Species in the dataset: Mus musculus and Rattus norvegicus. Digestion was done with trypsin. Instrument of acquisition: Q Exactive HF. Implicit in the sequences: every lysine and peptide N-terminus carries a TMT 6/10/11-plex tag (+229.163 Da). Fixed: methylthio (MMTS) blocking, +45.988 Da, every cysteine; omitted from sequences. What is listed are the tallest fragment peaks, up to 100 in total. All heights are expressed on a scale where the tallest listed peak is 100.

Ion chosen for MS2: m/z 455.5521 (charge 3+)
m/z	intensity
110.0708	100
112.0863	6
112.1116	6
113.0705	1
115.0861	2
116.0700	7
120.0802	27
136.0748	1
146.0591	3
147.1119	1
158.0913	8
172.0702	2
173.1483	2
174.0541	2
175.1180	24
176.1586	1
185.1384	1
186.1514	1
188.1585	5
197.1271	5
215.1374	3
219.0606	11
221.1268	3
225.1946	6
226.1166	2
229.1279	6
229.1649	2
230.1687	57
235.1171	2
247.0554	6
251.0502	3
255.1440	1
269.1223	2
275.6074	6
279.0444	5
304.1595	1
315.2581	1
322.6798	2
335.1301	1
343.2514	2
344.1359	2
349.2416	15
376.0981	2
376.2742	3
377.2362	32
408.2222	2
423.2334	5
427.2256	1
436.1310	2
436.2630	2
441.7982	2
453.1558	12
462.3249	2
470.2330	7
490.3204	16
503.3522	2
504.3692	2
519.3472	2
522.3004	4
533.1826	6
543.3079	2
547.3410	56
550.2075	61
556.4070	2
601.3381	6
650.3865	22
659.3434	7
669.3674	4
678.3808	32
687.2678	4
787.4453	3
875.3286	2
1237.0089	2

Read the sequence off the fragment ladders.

Precursor neutral mass is 1363.634 Da (m/z 455.5521, charge state 3+).

y ions in order from the C-terminus, measured from water plus a proton (19.018):
y1 175.1180: +156.1002 = R
y2 304.1595: +129.0415 = E
y3 453.1558: +148.9963 = C(+45.99)
y4 550.2075: +97.0517 = P
y5 687.2678: +137.0603 = H
y7 875.3286: +188.0608 = maybe G + M, or S + T; order not shown
Interval from the last y ion to the full peptide (MH+): 489.31 = maybe F + L/I, after taking off the terminal +229.16; order not shown

b series, N-terminal residue first, counted from a proton (1.007):
b1 377.2362: +376.2289 = F with the terminal +229.16
b2 490.3204: +113.0842 = L/I
b3 547.3410: +57.0206 = G
b4 678.3808: +131.0398 = M

The sequence assigned to this spectrum is FLGMHPCER, and its computed mass is 1363.640 Da. The masses do not tell L from I, so that choice is not read from the ladders.

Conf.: firm
Peak identities:
110.0708 imm(H)
112.0863 imm(R-NH3)
120.0802 imm(F)
158.0913 y1-NH3
175.1180 y1
219.0606 int(PC-CO)
230.1687 tag ion
235.1171 int(HP)
247.0554 int(PC)
251.0502 int(CE-CO)
275.6074 y4^2+
279.0444 int(CE)
304.1595 y2
335.1301 y5-H2O^2+
344.1359 y5^2+
349.2416 a1
376.0981 int(PCE)
377.2362 b1
408.2222 b5^2+
436.1310 y3-NH3
453.1558 y3
462.3249 a2
490.3204 b2
519.3472 a3
533.1826 y4-NH3
547.3410 b3
550.2075 y4
650.3865 a4
678.3808 b4
687.2678 y5
875.3286 y7